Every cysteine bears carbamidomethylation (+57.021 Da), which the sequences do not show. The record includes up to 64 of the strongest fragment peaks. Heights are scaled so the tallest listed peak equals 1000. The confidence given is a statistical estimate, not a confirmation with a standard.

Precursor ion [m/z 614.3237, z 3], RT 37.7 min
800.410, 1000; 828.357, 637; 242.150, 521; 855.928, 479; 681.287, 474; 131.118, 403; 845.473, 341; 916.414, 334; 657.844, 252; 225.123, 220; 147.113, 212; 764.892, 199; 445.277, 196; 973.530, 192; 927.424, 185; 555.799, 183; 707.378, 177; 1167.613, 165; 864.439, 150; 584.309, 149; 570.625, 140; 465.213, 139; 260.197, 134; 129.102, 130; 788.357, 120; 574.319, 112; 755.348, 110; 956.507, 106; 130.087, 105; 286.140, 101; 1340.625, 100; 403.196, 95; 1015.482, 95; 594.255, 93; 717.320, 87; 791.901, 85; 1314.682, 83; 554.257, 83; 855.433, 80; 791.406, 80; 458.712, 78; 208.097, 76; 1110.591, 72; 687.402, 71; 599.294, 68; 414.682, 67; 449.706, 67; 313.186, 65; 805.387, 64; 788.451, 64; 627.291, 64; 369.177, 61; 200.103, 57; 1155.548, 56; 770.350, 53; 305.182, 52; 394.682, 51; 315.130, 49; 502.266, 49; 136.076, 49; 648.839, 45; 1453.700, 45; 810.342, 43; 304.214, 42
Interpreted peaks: 800.410: y16(2+), 242.150: b2, 855.928: y17-NH3(2+), 845.473: y9, 657.844: y13(2+), 225.123: b2-NH3, 147.113: y1, 764.892: y15(2+), 445.277: y5, 973.530: y10, 555.799: y11(2+), 707.378: y14(2+), 1167.613: y12, 864.439: y17(2+), 584.309: y12(2+), 260.197: y2, 129.102: y1-H2O, 574.319: y6, 956.507: y10-NH3, 130.087: y1-NH3, 286.140: int(ADV), 791.901: y16-NH3(2+), 1314.682: y13, 855.433: y17-H2O(2+), 791.406: y16-H2O(2+), 1110.591: y11, 687.402: y7, 313.186: b3, 788.451: y8, 200.103: int(QA), 315.130: int(QAD), 648.839: y13-H2O(2+), 1453.700: b14
Likeliest peptide: IQADVFGHQGTLEGGALK, firm, 99%
Chemical formula: C81H129N23O26 | Precursor mass error: +0.7 ppm | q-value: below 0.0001 | Organism: Cupriavidus necator | Order taken from the database: G15-A16

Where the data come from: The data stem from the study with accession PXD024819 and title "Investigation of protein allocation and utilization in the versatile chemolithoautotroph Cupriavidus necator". Sample source (organism): Cupriavidus necator H16. Recorded for this sample: strain: H16 (DSM 428); genome: GCA_000009285.2; material: whole cells; setting: chemostat steady state; medium: minimal medium, ammonium limitation (fructose carbon source); dilution rate: 0.25 per hour. Digestion: trypsin. MS2 spectra: HCD, acquired on Q Exactive HF.